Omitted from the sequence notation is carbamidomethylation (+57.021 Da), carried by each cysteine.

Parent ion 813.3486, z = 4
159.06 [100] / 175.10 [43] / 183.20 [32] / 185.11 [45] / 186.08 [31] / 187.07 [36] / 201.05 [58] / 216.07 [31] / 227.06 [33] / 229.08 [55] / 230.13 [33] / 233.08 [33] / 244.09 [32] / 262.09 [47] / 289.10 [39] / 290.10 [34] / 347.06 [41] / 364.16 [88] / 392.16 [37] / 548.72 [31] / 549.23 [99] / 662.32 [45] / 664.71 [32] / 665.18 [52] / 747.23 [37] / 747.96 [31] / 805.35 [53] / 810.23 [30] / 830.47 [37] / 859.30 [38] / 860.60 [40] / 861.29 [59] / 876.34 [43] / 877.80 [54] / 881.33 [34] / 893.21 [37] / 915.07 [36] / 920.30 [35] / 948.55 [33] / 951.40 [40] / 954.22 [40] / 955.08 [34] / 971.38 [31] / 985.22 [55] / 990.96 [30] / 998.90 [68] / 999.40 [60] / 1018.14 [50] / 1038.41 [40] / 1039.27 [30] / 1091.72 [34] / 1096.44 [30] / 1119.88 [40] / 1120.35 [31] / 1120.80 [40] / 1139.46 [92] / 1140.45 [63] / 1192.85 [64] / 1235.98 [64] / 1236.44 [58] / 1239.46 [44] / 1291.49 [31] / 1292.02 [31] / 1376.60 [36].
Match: GGGGYTCQSGSGWDEFTKHVTSECLGWMR
ID confidence: very high, 99%
PTMs: only the fixed ones
Elemental formula: C138H200N40O46S3
Cleavages seen: 13 of 28
Neutral mass: 3249.365 Da
Stretches of unproven order: T6-Q8, S9-S11, D14-E15, F16-V20, E23-C24, G26-M28
Annotation: 159.06: W immonium | 175.10: y1 | 229.08: b4 | 392.16: b5 | 549.23: y4 | 662.32: y5 | 876.34: y14^2+ | 951.40: y7 | 998.90: y16^2+ | 1038.41: y8 | 1039.27: y8 isotope | 1091.72: y17^2+ | 1119.88: y18^2+ | 1139.46: y9 | 1140.45: y9 isotope | 1235.98: y21^2+

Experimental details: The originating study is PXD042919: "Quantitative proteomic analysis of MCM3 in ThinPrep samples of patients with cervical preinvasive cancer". The sample was prepared from Homo sapiens. Pilot clinical proteomics study testing whether proteins measured in residual ThinPrep cervical cytology samples (notably MCM3 and EVPL) can discriminate women with no lesion (NILM), ASC-US and low-grade lesion or worse (≥LSIL). These runs are the label-free DDA shotgun analyses of individual patient ThinPrep samples, measured in monthly batches on two Orbitrap instruments; targeted PRM was used for quantification. The sample: material: cervical cytology cells (ThinPrep liquid-based sample); method: Orbitrap Fusion Lumos, DDA. The protease used was trypsin. Expect fragment mass errors of up to 0.5 m/z.